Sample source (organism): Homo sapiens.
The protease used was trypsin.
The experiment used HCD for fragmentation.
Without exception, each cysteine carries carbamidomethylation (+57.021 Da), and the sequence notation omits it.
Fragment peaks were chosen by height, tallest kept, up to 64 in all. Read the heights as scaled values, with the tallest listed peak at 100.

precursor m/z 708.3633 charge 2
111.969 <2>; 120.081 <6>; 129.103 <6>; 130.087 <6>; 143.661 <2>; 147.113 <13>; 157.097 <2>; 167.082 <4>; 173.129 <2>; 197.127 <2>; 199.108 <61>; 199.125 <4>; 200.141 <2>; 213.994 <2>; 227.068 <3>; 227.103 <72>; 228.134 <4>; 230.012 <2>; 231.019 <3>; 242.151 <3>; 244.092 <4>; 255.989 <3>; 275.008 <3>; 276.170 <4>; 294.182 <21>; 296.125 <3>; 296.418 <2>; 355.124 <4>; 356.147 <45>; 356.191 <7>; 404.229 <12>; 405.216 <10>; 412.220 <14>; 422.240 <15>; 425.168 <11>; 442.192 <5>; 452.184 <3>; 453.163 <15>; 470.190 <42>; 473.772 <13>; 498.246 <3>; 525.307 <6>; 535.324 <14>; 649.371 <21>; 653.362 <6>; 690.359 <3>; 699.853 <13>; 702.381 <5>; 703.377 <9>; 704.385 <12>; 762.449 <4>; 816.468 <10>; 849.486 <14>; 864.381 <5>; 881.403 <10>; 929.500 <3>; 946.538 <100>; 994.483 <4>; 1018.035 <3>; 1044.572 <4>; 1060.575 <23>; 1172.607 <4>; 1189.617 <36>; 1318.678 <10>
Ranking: {"PEENPSLNIQFK": 0.99}
PTMs: none; Formula: C63H98N16O21; Monoisotopic mass: 1414.7092 Da; Cleavages seen: 11 of 11; Source protein: AP-3 complex subunit mu-1 (AP3M1, Q9Y2T2); Species: Homo sapiens; Precursor neutral mass: 1414.712 Da
Matched peaks: F immonium (120.08), y1-H2O (129.10), y1-NH3 (130.09), y1 (147.11), a2 (199.11), internal LN-CO (200.14), b2 (227.10), internal LN (228.13), internal IQ (242.15), internal EN (244.09), y2-H2O (276.17), y2 (294.18), b3 (356.15), internal NIQ (356.19), y3-H2O (404.23), y3-NH3 (405.22), internal NPSL (412.22), y3 (422.24), a4 (442.19), b4-H2O (452.18), b4-NH3 (453.16), b4 (470.19), y8++ (473.77), internal PSLNI (525.31), y4 (535.32), y5 (649.37), internal PSLNIQ (653.36), parent-NH3++ (699.85), y6 (762.45), y7 (849.49), b8-NH3 (864.38), b8 (881.40), y8-NH3 (929.50), y8 (946.54), b9 (994.48), y9 (1060.58), y10-NH3 (1172.61), y10 (1189.62), y11 (1318.68)